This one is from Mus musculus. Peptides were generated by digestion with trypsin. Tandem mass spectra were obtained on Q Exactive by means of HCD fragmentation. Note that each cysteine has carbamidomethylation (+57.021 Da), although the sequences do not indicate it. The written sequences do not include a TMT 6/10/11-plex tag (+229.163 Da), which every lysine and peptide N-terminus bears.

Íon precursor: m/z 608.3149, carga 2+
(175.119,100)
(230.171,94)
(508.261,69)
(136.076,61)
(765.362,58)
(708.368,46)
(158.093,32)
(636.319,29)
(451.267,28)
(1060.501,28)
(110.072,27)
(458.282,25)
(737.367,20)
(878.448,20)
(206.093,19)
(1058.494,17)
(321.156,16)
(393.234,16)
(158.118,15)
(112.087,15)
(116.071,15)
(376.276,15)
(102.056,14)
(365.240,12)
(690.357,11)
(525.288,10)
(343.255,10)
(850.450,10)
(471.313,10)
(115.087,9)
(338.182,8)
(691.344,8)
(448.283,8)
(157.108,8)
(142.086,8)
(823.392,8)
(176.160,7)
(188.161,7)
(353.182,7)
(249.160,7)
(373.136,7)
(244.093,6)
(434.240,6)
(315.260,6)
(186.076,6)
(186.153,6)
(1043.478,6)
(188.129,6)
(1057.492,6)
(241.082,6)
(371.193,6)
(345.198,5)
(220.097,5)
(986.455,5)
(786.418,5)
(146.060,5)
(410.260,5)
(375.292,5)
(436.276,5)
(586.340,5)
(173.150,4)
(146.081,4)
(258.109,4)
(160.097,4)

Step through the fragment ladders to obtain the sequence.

The precursor ion (m/z 608.3149, charge 2+) has a neutral mass of 1214.615 Da.

y-ion ladder, read starting at the C-terminus, from H2O plus a proton (19.018):
y1 175.119: +156.101 = R
y2 338.182: +163.063 = Y
y3 451.267: +113.085 = L/I
y5 708.368: +257.101 = possibly A + W, or C(+57.02) + P, or E + Q
y6 823.392: +115.024 = D
Step from the final y ion to the whole peptide (MH+): 392.23 = Y with the terminal +229.16

Reading from the N-terminal end, the b series starts at a proton (1.007):
b1 393.234: +392.227 = Y with the terminal +229.16
b2 508.261: +115.027 = D
b3 636.319: +128.058 = Q
b4 765.362: +129.043 = E
b5 878.448: +113.086 = L/I
Delta (MH+ - H2O - last b): 319.16 = possibly R + Y

Peptide: YDQELYR | calculated mass: 1214.613 Da. The mass differences alone cannot distinguish L from I.

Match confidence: 0.99
Fragment matches:
175.119  y1
230.171  intact tag
508.261  b2
136.076  imm(Y)
765.362  b4
708.368  y5
158.093  y1-NH3
636.319  b3
451.267  y3
737.367  a4
878.448  b5
321.156  y2-NH3
393.234  b1
112.087  imm(R-NH3)
102.056  imm(E)
365.240  a1
690.357  y5-H2O
850.450  a5
338.182  y2
691.344  y5-NH3
157.108  y1-H2O
823.392  y6
353.182  internal-QEL-H2O
373.136  internal-DQE
244.093  internal-DQ
434.240  y3-NH3
371.193  internal-QEL
258.109  internal-QE